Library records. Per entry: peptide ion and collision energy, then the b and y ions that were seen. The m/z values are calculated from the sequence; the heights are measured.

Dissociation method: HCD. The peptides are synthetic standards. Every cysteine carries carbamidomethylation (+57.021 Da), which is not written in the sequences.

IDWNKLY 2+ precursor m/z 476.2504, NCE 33
182.081   8300 "y1" | 229.118   8798 "b2" | 295.165   1200 "y2" | 362.195   400 "y5++"
415.198   800 "b3" | 423.260   7099 "y3" | 529.241   1000 "b4" | 537.303   3601 "y4"
657.336   9999 "b5" | 723.382   4199 "y5" | 770.420   1999 "b6" | 838.409   5400 "y6"

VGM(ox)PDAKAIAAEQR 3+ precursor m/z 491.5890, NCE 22
157.097   400 "b2" | 175.119   200 "y1" | 287.651   200 "y5++" | 303.178   200 "y2"
304.133   1300 "b3" | 393.694   300 "b8++" | 432.220   500 "y3" | 450.236   300 "b9++"
479.277   1100 "y9++" | 485.755   300 "b10++" | 503.257   1100 "y4" | 516.212   300 "b5"
536.791   200 "y10++" | 574.294   1999 "y5" | 585.317   9999 "y11++" | 587.249   200 "b6"
658.835   1300 "y12++" | 687.346   3501 "y13++" | 758.416   400 "y7" | 786.381   500 "b8"
899.466   200 "b9"

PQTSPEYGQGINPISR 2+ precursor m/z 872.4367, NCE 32
175.119   500 "y1" | 226.119   6899 "b2" | 262.151   400 "y2" | 327.166   2800 "b3"
414.198   1400 "b4" | 472.288   2300 "y4" | 586.331   1200 "y5" | 665.841   1300 "y12++"
756.436   1600 "y7" | 884.495   400 "y8" | 941.516   3401 "y9" | 1104.580   2600 "y10"
1233.622   1200 "y11" | 1330.675   9999 "y12" | 1417.707   3501 "y13" | 1518.755   3899 "y14"